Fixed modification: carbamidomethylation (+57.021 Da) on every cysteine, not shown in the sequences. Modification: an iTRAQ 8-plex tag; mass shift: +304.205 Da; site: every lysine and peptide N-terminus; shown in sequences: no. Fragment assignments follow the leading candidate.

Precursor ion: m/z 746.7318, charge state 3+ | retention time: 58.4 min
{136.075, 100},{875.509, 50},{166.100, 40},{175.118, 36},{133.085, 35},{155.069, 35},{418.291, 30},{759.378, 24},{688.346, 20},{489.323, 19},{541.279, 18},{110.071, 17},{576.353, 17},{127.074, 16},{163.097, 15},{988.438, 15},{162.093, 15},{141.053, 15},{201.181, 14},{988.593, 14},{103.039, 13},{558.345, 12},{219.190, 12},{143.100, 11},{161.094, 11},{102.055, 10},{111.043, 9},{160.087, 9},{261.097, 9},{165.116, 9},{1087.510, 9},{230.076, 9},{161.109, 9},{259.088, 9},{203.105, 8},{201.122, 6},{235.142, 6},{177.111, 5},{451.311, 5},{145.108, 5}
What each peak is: 175.12 = y1+ +R, 541.28 = y5+, 688.35 = y6+ +F, 759.38 = y7+ +A, 988.44 = y9+ +ND, 1087.51 = y10+ +V, 418.29 = b1+ +L, 489.32 = b2+ +A, 576.35 = b3+ +S, 875.51 = b6+ +LAD, 988.59 = b7+ +L, 558.35 = b3-H2O+, 201.12 = internal SL, 230.08 = internal ND, 110.07 = imm(H), 136.08 = imm(Y)
Peptide: LASLADLYVNDAFGTAHR
Probability: 0.90
Alternative assignments: n/a
Modified residues: only the fixed ones | Monoisotopic mass: 2237.1747 Da | Mass error: -0.5 ppm | Backbone bonds with an ion: 11 of 17 | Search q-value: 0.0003 | Observed mass: 2237.174 Da

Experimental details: Proteolytic enzyme: trypsin. Data were collected with HCD fragmentation on Q Exactive HF.